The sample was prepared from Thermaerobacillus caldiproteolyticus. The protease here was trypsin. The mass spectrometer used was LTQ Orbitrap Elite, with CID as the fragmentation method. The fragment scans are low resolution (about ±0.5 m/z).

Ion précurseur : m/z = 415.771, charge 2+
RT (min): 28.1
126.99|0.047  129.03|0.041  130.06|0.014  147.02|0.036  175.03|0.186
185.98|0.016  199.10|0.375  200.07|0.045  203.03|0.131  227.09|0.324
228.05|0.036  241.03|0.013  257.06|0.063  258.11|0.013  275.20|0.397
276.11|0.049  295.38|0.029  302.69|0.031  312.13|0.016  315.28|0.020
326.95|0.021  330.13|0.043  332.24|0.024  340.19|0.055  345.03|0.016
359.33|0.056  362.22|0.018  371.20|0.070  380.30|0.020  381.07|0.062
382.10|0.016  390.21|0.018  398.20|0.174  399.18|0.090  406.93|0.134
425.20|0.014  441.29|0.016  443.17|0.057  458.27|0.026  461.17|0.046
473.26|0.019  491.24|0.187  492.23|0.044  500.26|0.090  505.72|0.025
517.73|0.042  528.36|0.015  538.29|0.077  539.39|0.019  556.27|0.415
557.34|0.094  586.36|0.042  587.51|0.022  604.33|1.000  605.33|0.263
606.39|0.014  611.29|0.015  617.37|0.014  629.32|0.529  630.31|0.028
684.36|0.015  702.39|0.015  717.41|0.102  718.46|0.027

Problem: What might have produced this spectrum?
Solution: ILITDKK - 0.99

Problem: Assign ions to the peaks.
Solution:
y5	604.33
b5	556.27
y2	275.20
a2	199.10
b2	227.09
y5 M+1	605.33
y4	491.24
p-H2O++	406.93
y6	717.41
b5 M+1	557.34
b5-H2O	538.29
y2-H2O	257.06
y6++	359.33
b3	340.19
y4 M+1	492.23
y5-H2O	586.36
y1-H2O	129.03
y1	147.02
y5++	302.69
y6 M+1	718.46
b5-H2O M+1	539.39